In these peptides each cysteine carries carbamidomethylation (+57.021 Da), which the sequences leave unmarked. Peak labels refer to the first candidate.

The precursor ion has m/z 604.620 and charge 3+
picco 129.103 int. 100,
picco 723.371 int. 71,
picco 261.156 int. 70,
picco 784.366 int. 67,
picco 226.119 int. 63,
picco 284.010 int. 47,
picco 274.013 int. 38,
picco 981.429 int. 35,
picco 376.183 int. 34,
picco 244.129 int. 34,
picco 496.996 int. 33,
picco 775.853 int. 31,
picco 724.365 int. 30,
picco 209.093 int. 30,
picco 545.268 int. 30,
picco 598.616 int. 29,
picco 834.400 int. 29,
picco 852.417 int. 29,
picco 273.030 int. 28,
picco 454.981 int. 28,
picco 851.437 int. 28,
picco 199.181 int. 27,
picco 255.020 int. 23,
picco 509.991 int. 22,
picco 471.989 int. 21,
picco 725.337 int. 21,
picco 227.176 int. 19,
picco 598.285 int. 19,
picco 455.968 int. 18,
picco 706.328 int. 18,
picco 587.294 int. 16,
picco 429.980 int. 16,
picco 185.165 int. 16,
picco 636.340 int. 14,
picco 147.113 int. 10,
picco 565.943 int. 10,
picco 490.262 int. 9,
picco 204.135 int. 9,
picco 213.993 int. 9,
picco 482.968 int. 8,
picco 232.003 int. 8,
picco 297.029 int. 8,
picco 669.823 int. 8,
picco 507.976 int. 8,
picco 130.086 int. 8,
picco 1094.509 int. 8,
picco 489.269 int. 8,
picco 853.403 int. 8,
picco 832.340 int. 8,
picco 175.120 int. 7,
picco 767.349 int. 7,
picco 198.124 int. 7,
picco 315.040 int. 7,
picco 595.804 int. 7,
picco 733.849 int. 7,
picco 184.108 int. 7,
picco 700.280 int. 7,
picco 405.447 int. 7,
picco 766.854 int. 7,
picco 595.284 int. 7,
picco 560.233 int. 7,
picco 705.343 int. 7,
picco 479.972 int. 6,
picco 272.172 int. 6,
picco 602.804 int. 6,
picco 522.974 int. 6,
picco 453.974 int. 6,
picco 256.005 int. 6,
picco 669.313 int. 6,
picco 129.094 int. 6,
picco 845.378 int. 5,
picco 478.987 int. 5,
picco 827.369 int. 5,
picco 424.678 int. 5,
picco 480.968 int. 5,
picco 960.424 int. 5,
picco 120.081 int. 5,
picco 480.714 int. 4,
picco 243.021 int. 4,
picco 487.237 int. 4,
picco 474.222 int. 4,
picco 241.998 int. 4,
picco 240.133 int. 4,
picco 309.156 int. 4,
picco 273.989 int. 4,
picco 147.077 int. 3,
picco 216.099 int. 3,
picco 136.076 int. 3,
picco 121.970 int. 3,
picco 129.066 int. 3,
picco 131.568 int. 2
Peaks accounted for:
- 120.081: Imm-F
- 129.103: y1-18
- 130.086: y1-17
- 147.113: y1
- 204.135: y2
- 216.099: internal QS
- 226.119: b2-18
- 244.129: b2
- 261.156: y3
- 376.183: y4
- 474.222: b4
- 480.714: b8(2+)
- 489.269: y5
- 490.262: y9(2+)
- 565.943: y15(3+)
- 598.285: precursor-18(3+)
- 598.616: precursor-17(3+)
- 602.804: y11-18(2+)
- 636.340: y6
- 669.313: y12(2+)
- 700.280: b6-18
- 705.343: y7-18
- 706.328: y7-17
- 723.371: y7
- 725.337: y13-17(2+)
- 733.849: y13(2+)
- 766.854: b13-18(2+)
- 767.349: b13-17(2+)
- 775.853: b13(2+)
- 784.366: y14(2+)
- 832.340: b7
- 834.400: y8-17
- 851.437: y8
- 960.424: b8
Call: DKTEDENKQSFLDGGK as its M+1 isotope
Confidence in the match: high
Modifications: none | Molecular formula: C75H119N21O31 | Calculated mass: 1809.8381 Da | Share of listed intensity explained: 51% | Cleavages seen: 13 of 15 | Protein: Torsin-1A-interacting protein 2 (TOR1AIP2, Q8NFQ8) | Location: 84-99 | Observed mass: 1810.838 Da (M+1 peak) | Order not fixed by the main ion series: D5-N7

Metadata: The sample analysed here came from Homo sapiens. The enzyme used for digestion was trypsin. Fragmented using HCD.